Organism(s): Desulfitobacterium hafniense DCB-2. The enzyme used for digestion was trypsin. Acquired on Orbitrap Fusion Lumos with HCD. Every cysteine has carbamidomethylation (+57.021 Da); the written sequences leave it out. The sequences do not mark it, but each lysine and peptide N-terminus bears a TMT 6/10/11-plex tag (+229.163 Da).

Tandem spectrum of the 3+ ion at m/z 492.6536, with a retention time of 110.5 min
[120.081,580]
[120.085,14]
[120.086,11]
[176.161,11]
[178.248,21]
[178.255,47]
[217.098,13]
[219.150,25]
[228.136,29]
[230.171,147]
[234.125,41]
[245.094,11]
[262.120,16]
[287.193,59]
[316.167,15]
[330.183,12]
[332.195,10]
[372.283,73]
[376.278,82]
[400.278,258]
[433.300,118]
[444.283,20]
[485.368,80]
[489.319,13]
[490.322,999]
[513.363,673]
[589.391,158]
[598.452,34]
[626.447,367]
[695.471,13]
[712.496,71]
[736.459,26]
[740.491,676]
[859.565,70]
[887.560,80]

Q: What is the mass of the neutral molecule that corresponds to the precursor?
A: With 1.00728 as the proton mass, (m/z − 1.00728) × 3 = 1474.939 Da.

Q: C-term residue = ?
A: K (lysine).

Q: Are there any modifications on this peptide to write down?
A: No reportable modification.

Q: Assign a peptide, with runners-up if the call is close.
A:
#1 GLLINFVGGK 0.99

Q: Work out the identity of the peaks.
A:
490.32: y3
740.49: b5
513.36: b3
120.08: imm(F)
626.45: b4
400.28: b2
589.39: y4
230.17: cleaved tag
433.30: y2
376.28: y1
485.37: a3
887.56: b6
372.28: a2
712.50: a5
859.57: a6
287.19: b1
234.13: internal NF-CO
598.45: a4
228.14: internal IN
736.46: y5
262.12: internal NF

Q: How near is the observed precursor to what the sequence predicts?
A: Referenced to the computed m/z of 492.6499, the error is +7.6 ppm.

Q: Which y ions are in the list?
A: y1, y2, y3, y4 and y5.

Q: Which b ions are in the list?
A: b1, b2, b3, b4, b5 and b6.